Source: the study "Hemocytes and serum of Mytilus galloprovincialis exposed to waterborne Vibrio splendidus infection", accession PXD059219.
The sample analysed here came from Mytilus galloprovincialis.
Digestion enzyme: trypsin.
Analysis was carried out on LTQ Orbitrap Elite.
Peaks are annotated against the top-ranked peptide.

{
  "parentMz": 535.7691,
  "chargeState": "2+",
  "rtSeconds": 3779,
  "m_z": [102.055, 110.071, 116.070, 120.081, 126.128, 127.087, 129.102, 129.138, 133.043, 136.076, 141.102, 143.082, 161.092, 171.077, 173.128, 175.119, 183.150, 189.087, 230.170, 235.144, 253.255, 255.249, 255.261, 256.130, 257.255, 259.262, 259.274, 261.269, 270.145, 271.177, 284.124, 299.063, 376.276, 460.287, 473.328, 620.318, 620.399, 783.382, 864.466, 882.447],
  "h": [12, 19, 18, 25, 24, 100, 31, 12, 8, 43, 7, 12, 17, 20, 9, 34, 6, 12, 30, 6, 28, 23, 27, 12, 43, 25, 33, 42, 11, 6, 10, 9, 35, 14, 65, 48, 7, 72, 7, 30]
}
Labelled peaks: 175.119 (y1) | 460.287 (y4) | 620.318 (y5) | 783.382 (y6) | 882.447 (y7) | 189.087 (b2) | 271.177 (y2-NH3) | 171.077 (b2-H2O) | 270.145 (b3-H2O) | 161.092 (a2) | 133.043 (immonium C(cam)) | 136.076 (immonium Y)
Suggested sequence: STVYC[+57.0215]TAIR
Confidence: high
Molecular formula: C45H75N13O15S
Share of listed intensity explained: 32%
Backbone bonds with an ion: 5 of 8
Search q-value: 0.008
Organism: Mytilus galloprovincialis
Order taken from the database: S1-T2, T6-I8